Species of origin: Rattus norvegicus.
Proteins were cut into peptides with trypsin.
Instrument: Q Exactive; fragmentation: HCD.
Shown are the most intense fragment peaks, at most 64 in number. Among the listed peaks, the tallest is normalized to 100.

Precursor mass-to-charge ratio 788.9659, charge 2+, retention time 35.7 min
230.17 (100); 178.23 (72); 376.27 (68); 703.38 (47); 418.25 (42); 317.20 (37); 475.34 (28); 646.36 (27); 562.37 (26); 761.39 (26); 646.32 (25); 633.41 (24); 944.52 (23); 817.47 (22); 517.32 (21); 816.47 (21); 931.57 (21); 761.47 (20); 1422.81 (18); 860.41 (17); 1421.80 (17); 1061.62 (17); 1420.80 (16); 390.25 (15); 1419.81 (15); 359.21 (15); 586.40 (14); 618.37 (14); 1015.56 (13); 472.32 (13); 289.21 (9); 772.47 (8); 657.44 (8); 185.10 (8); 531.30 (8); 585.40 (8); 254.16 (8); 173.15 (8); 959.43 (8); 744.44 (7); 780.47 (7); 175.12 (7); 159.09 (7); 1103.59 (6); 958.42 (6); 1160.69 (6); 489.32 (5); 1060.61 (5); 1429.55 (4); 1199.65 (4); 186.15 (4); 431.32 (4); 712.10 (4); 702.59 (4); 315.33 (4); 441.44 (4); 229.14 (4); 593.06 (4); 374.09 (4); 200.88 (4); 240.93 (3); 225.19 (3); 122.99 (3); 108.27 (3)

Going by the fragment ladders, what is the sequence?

The precursor's neutral mass is 1575.917 Da, given m/z 788.9659 and charge 2+.

y series | from C-terminus | start H2O + H+ (19.018):
y1 376.27: +357.25 = K(+229.16)
y2 475.34: +99.07 = V
y3 562.37: +87.03 = S
y4 633.41: +71.04 = A
y5 761.47: +128.06 = Q
y7 931.57: +170.10 = perhaps A + V, or G + L/I (order unknown)
y8 1060.61: +129.04 = E
How far from the last y ion to MH+? 516.31 = perhaps M + R, after taking off the terminal +229.16 (order unknown)

b ladder from the N-terminus, baseline proton = 1.007:
b1 317.20: +316.19 = S with the terminal +229.16
b2 418.25: +101.05 = T
b3 517.32: +99.07 = V
b4 646.36: +129.04 = E
b5 703.38: +57.02 = G
b6 816.47: +113.09 = L/I
b7 944.52: +128.05 = Q
b8 1015.56: +71.04 = A
Remaining mass between the last b ion and MH+ - H2O: 543.35 = perhaps K(+229.16) + W (order unknown)

The sequence assigned to this spectrum is (tmt)-STVEGIQASVK(tmt), and its computed mass is 1575.924 Da. Telling L from I takes more than these masses.

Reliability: 99%
Peaks accounted for: 230.17 (cleaved tag), 289.21 (a1+), 317.20 (b1+), 376.27 (y1+), 390.25 (a2+), 418.25 (b2+), 475.34 (y2+), 489.32 (a3+), 517.32 (b3+), 562.37 (y3+), 618.37 (a4+), 633.41 (y4+), 646.36 (b4+), 703.38 (b5+), 744.44 (y5-NH3+), 761.47 (y5+), 816.47 (b6+), 817.47 (b6+ isotope), 931.57 (y7+), 944.52 (b7+), 1015.56 (b8+), 1060.61 (y8+)